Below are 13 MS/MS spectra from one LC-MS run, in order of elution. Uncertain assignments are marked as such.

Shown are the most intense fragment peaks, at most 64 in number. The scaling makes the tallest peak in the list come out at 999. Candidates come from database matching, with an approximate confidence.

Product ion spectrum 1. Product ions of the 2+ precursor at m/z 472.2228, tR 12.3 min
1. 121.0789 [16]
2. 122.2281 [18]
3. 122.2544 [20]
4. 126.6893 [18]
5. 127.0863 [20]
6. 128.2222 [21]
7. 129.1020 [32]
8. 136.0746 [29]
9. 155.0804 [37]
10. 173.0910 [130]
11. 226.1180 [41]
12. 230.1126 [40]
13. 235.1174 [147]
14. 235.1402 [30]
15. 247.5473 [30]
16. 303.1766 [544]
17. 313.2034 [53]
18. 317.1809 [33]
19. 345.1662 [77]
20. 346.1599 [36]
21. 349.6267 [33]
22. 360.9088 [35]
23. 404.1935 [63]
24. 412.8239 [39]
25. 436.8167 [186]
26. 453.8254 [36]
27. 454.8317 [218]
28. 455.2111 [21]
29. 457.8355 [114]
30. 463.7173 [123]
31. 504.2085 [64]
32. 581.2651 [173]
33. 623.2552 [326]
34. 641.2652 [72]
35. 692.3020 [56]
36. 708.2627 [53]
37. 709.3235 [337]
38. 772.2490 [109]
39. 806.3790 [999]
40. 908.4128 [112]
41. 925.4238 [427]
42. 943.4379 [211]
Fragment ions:
y2 +QR	303.1766
y4 +YN[Deamidated]	581.2651
y5 +Q	709.3235
y6 +P	806.3790
b2 +HP	235.1174
b5 +QYN[Deamidated]	641.2652
y5-17	692.3020
b3-18	345.1662
b5-18	623.2552
precursor	943.4379
PQ internal	226.1180
PQYN[Deamidated] internal	504.2085
immonium Y	136.0746
Sequence: HPQYN[Deamidated]QR, 0.98
Mods: deamidation on N5 | Molecular formula: C40H58N14O13 | Theoretical neutral mass: 942.4308 Da

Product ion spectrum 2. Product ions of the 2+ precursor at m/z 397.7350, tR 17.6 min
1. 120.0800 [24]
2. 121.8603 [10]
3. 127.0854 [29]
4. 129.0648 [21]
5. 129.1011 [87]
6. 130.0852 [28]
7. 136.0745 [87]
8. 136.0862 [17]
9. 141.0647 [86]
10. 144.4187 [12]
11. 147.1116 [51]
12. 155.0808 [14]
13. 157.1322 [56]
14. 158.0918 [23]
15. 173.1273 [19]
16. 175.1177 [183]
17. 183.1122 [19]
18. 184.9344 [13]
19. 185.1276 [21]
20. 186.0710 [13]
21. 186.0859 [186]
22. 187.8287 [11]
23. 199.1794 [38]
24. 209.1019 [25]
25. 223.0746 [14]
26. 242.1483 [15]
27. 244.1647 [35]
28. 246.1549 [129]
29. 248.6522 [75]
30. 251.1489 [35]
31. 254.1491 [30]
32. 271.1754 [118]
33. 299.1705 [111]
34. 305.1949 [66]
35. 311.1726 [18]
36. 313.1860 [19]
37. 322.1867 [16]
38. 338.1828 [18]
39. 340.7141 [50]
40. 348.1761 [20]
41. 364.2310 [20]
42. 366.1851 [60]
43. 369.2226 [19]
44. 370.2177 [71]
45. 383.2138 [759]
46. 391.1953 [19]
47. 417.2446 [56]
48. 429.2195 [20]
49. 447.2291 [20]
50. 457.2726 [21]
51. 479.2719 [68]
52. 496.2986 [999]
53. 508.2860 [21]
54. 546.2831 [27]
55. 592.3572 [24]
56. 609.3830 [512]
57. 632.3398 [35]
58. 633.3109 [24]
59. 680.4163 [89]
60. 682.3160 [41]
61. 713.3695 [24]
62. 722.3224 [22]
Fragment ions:
y1 +R	175.1177
y2 +A	246.1549
y3 +H	383.2138
y4 +I	496.2986
y4^2+	248.6522
y5 +L	609.3830
y5^2+	305.1949
y6 +A	680.4163
y6^2+	340.7141
y7^2+ +G	369.2226
b3 +GGA	186.0859
b4 +L	299.1705
y3-17	366.1851
y4-17	479.2719
y5-17	592.3572
a3	158.0918
a4	271.1754
GA internal	129.0648
AL-28 internal	157.1322
AL internal	185.1276
HA internal	209.1019
GAL internal	242.1483
IH internal	251.1489
IHA internal	322.1867
LIH internal	364.2310
Sequence: GGALIHAR, 0.99
Mods: none | Molecular formula: C34H59N13O9 | Theoretical neutral mass: 793.4559 Da

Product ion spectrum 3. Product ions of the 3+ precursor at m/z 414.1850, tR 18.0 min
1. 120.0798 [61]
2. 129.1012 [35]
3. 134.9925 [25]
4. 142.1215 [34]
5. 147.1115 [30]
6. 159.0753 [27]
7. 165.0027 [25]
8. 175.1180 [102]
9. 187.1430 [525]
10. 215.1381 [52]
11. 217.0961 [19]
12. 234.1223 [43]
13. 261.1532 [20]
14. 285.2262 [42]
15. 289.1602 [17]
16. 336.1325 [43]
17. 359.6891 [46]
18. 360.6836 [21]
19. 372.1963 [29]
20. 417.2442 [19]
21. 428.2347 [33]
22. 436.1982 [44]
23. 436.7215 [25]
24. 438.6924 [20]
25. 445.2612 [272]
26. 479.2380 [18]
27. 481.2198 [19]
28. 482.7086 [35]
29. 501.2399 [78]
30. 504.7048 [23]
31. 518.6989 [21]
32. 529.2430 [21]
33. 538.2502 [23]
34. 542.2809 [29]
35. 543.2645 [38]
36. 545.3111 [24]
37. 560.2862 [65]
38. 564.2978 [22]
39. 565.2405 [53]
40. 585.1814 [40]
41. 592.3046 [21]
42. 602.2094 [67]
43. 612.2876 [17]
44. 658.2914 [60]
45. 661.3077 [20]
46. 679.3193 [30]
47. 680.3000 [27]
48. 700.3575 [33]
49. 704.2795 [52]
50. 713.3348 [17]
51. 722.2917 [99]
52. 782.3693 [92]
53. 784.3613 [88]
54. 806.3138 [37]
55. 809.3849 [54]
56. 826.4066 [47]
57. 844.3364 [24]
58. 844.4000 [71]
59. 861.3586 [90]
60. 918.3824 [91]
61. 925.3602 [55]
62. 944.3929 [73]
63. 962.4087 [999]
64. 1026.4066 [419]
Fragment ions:
y1 +R	175.1180
y3 +NR	445.2612
y4 +N[+0.9840]	560.2862
y7 +GM[+15.9949]C[+58.0055]	925.3602
y8 +T	1026.4066
b2 +TI	215.1381
y3-17	428.2347
y4-18	542.2809
y4-17	543.2645
y5-17	704.2795
y7-64	861.3586
y8-64	962.4087
y8-18^2+	504.7048
a2	187.1430
Sequence: TITGM[+15.9949]C[+58.0055]N[+0.9840]NRR, 0.65

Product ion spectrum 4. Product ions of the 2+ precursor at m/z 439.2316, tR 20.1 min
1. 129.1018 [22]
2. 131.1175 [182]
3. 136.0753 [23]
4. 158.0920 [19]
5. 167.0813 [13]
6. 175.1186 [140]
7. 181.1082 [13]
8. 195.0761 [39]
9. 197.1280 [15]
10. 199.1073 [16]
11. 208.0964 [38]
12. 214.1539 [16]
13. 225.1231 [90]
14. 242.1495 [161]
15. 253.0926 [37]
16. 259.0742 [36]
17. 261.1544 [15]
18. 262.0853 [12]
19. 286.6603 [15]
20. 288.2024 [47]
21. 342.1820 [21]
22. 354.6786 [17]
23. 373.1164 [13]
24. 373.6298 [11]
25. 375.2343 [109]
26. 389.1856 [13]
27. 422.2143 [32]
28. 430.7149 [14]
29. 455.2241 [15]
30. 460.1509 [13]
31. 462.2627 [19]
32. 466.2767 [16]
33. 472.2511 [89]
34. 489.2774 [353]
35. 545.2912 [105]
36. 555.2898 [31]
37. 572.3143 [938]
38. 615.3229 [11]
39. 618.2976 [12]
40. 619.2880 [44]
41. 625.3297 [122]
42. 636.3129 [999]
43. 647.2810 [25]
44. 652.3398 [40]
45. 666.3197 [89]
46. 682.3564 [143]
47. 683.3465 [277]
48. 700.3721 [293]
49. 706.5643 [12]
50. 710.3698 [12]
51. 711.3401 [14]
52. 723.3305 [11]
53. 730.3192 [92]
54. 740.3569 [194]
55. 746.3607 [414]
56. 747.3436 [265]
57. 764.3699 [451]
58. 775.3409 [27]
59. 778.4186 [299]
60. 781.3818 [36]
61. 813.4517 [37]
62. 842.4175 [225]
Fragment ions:
y1 +R	175.1186
y2 +L	288.2024
y3 +S	375.2343
y4 +N	489.2774
y5 +M[Oxidation]	636.3129
y6 +Q	764.3699
b2 +LQ	242.1495
b3 +M[Oxidation]	389.1856
y1-17	158.0920
y4-17	472.2511
y5-64	572.3143
y5-18	618.2976
y5-17	619.2880
y6-64	700.3721
y6-18	746.3607
y6-17	747.3436
b2-17	225.1231
a2	214.1539
precursor-17^2+	430.7149
M[Oxidation]N internal	262.0853
Sequence: LQM[Oxidation]NSLR, 0.99
Mods: oxidation on M3 | Molecular formula: C35H64N12O12S | Theoretical neutral mass: 876.4487 Da

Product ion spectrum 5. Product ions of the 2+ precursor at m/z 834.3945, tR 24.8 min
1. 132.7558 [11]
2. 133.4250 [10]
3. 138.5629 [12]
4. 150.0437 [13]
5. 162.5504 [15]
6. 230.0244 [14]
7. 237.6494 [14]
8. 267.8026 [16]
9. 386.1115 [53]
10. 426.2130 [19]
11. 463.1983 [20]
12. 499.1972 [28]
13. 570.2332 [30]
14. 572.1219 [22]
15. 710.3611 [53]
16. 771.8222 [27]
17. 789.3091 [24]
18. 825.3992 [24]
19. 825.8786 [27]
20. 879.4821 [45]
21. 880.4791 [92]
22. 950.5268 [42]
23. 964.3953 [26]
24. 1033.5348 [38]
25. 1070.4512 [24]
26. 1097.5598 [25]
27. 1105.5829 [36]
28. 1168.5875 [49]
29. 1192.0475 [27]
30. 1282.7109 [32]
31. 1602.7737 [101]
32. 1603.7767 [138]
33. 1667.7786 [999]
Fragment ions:
y8	879.4821
y9 +A	950.5268
y10 +M[+15.9949]	1097.5598
y11 +A	1168.5875
b3 +SC[+58.0055]H	386.1115
b4 +L	499.1972
b5 +A	570.2332
y8 M+1	880.4791
Sequence: SC[+58.0055]HLAM[+15.9949]APNHAVVSR picked at isotope +1, 0.90

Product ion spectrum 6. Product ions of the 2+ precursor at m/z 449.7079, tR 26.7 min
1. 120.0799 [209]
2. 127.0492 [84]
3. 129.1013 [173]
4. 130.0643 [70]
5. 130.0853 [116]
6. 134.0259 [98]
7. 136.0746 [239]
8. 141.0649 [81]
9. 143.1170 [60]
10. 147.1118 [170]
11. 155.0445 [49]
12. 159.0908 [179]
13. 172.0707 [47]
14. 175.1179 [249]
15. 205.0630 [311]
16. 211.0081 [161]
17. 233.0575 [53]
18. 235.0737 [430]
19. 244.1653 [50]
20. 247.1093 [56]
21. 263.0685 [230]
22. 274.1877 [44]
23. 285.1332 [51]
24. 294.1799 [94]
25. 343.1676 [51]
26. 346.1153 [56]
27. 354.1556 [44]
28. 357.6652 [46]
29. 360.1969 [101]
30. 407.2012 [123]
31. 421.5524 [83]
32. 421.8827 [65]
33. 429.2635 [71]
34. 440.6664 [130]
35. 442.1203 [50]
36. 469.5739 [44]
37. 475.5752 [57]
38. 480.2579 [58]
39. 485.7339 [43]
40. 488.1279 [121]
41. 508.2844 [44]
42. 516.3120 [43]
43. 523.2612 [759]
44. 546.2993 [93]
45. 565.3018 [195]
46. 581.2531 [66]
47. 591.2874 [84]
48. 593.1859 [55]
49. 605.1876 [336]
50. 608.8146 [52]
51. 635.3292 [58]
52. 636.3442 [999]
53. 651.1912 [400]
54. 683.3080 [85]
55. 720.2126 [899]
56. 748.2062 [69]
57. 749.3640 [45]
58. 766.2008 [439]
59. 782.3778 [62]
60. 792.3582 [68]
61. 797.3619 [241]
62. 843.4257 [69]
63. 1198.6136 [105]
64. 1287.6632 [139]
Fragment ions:
y1 +R	175.1179
y3 +QG	360.1969
y4 +Y	523.2612
y5 +I	636.3442
y6 +C[+58.0055]	797.3619
b2 +TC[+58.0055]	263.0685
y3-17	343.1676
a2	235.0737
immonium Y	136.0746
Sequence: TC[+58.0055]IYQGR, 0.85

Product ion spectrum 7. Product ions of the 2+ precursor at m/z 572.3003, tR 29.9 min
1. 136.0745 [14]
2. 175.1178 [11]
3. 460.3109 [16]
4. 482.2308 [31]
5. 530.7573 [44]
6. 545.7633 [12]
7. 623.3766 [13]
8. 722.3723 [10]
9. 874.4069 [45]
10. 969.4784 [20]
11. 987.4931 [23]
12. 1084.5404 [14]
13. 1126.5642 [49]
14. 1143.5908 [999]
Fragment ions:
y1 +R	175.1178
y8	874.4069
y9 +I	987.4931
b9	969.4784
precursor	1143.5908
Sequence: RIPAC[+58.0055]IAGER, 0.90

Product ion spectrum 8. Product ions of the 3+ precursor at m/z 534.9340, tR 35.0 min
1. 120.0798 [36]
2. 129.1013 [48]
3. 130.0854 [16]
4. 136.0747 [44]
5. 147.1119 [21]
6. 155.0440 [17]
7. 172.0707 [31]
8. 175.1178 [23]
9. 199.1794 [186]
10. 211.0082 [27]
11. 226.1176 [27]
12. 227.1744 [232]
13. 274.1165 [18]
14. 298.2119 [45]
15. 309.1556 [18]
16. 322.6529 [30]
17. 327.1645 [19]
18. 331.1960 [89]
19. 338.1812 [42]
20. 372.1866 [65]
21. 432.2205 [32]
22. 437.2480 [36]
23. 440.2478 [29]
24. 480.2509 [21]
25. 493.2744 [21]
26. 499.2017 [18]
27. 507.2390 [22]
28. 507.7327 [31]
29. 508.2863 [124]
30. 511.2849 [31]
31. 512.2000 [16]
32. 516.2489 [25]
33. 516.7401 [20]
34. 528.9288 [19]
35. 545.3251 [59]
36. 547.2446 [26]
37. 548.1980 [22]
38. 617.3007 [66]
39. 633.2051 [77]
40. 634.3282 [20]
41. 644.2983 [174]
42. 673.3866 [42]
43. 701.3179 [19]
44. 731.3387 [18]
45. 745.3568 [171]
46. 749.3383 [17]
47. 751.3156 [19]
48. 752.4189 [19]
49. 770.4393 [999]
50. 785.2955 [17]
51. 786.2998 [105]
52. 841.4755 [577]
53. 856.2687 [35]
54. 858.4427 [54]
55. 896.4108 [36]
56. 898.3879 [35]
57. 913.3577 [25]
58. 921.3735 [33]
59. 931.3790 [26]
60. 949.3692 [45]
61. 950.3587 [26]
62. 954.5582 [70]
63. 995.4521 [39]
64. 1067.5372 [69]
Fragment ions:
y1 +R	175.1178
y3 +QE	432.2205
y4 +D	547.2446
y5 +P	644.2983
y5^2+	322.6529
b5	617.3007
b5^2+	309.1556
b6 +Q	745.3568
b7 +L	858.4427
b8^2+ +T	480.2509
precursor-18^3+	528.9288
immonium F	120.0798
Sequence: RFPTDQLTPDQER, 0.99
Mods: none | Molecular formula: C68H107N21O24 | Theoretical neutral mass: 1601.7798 Da

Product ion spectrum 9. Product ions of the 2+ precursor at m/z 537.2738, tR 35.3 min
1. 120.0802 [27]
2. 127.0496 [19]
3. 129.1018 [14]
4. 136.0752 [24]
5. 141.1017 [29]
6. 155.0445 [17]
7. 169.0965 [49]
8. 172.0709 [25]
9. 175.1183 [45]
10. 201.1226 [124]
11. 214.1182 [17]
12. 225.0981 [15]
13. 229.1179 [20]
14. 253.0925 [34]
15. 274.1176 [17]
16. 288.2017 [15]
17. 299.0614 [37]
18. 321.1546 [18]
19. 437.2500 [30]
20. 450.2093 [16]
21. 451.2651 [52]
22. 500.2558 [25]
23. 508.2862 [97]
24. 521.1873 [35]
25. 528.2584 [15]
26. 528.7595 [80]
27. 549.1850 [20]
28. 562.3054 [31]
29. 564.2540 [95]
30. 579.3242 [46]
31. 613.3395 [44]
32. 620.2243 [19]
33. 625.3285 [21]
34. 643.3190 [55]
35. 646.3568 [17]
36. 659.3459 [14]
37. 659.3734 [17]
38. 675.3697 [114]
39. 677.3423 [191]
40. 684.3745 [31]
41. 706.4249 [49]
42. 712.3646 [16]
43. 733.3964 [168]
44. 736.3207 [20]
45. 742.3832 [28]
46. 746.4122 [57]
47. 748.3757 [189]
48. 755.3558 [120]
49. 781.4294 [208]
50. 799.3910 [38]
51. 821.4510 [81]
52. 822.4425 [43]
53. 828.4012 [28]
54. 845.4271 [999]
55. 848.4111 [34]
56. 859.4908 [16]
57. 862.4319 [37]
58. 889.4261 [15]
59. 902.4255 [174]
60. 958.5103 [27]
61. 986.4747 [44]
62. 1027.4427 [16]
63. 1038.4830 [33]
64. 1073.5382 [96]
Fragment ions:
y1 +R	175.1183
y3 +M[Oxidation]Q	450.2093
y4 +N	564.2540
y5 +L	677.3423
y6 +A	748.3757
y7 +P	845.4271
y8 +L	958.5103
b2 +DL	229.1179
y4-64	500.2558
y4-17^2+	274.1176
y5-64	613.3395
y6-64	684.3745
y7-64	781.4294
y7-17	828.4012
a2	201.1226
precursor-17^2+	528.7595
precursor	1073.5382
PA-28 internal	141.1017
PA internal	169.0965
Sequence: DLPALNM[Oxidation]QR, 0.99
Mods: oxidation on M7 | Molecular formula: C44H76N14O15S | Theoretical neutral mass: 1072.5335 Da

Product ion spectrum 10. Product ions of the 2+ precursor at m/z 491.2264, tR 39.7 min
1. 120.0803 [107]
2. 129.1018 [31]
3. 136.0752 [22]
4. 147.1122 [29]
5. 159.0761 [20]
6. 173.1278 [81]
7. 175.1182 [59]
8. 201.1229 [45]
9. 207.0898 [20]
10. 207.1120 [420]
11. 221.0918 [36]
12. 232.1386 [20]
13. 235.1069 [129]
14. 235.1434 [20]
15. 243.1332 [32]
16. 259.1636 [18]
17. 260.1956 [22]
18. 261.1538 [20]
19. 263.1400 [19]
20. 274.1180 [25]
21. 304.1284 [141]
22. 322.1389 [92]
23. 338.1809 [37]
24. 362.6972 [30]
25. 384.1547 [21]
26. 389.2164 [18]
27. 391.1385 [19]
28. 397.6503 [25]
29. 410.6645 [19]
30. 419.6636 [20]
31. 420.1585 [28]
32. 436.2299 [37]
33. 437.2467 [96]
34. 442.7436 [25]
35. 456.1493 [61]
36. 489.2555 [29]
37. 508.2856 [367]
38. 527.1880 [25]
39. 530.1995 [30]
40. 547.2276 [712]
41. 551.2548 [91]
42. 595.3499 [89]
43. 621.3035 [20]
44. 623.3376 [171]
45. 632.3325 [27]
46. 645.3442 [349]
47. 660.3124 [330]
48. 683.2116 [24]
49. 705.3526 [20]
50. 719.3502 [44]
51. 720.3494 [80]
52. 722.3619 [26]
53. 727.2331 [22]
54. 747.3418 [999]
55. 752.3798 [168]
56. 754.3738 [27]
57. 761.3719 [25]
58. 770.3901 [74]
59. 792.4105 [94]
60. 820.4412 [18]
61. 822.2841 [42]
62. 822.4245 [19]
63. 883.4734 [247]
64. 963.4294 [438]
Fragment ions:
y1 +R	175.1182
y2 +G	232.1386
y5 +GPC[+58.0055]	547.2276
y5^2+	274.1180
y6 +L	660.3124
y7 +S	747.3418
b2 +SF	235.1069
b3 +S	322.1389
y5-17	530.1995
b3-18	304.1284
a2	207.1120
SL-28 internal	173.1278
SL internal	201.1229
immonium F	120.0803
Sequence: SFSLGPC[+58.0055]GR, 0.75

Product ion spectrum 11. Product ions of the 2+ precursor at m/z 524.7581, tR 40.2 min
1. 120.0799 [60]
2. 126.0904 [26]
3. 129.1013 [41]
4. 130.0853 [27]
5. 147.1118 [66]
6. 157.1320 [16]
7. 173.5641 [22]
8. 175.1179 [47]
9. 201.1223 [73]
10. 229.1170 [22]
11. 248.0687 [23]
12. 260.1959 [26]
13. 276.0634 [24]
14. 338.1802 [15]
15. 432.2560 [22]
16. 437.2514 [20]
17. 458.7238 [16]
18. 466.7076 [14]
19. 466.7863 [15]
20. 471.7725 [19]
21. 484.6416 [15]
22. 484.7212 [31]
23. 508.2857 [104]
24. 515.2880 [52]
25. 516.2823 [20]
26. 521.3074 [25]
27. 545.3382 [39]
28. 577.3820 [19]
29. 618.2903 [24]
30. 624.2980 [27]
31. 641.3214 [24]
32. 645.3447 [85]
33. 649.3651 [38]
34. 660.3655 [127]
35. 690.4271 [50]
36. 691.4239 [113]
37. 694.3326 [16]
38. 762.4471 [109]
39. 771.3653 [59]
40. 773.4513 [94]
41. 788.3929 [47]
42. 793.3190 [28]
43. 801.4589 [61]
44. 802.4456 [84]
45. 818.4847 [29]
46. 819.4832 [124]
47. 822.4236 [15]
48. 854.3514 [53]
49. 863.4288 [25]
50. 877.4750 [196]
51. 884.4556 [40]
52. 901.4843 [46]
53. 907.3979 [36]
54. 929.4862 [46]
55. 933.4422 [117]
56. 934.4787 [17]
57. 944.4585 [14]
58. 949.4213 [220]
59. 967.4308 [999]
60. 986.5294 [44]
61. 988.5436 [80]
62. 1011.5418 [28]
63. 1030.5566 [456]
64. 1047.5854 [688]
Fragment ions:
y1 +R	175.1179
y4 +TGV	432.2560
y5 +I	545.3382
y6 +D	660.3655
y7 +I	773.4513
b2 +NC[+58.0055]	276.0634
y8-18^2+	458.7238
a2	248.0687
Sequence: NC[+58.0055]IDITGVR, 0.85

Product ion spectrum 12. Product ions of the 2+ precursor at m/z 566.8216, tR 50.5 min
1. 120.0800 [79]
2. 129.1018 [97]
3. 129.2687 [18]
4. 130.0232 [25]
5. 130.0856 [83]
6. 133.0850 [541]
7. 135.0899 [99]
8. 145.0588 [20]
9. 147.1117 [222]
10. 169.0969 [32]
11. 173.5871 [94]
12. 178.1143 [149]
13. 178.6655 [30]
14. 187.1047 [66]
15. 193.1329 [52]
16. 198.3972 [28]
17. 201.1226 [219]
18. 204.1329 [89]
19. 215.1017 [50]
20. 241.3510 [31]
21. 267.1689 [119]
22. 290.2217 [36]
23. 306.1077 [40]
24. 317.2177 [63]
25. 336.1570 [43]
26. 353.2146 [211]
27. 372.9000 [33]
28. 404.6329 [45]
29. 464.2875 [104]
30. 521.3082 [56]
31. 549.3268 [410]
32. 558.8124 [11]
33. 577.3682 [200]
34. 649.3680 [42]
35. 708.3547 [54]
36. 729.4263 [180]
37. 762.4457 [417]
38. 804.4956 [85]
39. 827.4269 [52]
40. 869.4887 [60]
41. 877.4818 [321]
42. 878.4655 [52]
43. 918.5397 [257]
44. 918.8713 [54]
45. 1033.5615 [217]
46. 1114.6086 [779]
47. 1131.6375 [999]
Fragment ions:
y1 +K	147.1117
y2 +G	204.1329
y3 +L	317.2177
y4 +F	464.2875
y5 +L	577.3682
y7 +NI	804.4956
y8 +N	918.5397
y9 +D	1033.5615
b2 +VD	215.1017
y1-18	129.1018
y1-17	130.0856
a2	187.1047
immonium F	120.0800
Sequence: VDNNILFLGK, 0.99
Mods: none | Molecular formula: C52H85N13O15 | Theoretical neutral mass: 1131.6288 Da

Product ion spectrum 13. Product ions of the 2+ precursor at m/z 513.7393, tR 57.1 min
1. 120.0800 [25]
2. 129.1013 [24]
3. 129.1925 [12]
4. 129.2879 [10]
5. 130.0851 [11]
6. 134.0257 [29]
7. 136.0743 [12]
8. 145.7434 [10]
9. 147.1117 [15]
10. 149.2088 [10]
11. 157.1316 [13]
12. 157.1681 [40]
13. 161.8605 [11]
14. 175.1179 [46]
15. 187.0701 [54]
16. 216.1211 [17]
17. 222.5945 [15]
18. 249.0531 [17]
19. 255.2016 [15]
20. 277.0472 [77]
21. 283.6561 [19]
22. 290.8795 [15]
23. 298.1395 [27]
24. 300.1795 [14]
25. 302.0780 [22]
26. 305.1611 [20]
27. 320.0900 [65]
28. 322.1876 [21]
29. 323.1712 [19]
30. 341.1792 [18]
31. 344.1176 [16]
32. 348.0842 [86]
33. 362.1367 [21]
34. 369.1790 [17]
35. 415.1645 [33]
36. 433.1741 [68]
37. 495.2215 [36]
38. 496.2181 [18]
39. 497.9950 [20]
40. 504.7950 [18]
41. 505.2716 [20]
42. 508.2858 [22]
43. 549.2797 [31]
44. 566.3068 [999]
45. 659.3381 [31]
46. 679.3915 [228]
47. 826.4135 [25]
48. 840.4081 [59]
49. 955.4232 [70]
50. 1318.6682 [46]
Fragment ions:
y1 +R	175.1179
y2 +F	322.1876
y4 +PF	566.3068
y4^2+	283.6561
y5 +I	679.3915
y6 +C[+58.0055]	840.4081
y7 +D	955.4232
b2 +AD	187.0701
b3 +C[+58.0055]	348.0842
y2-17	305.1611
y4-17	549.2797
a3	320.0900
DC[+58.0055]-28 internal	249.0531
DC[+58.0055] internal	277.0472
immonium F	120.0800
Sequence: ADC[+58.0055]IPFFR, 0.90

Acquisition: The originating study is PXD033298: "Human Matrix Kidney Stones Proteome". This one is from Homo sapiens. Recorded for this sample: material: kidney matrix stone; clinical group: nephrolithiasis; extract: guanidine HCl/EDTA protein extract, tryptic digest. The peptides come from proteins digested with trypsin. The mass spectrometer was Orbitrap Fusion.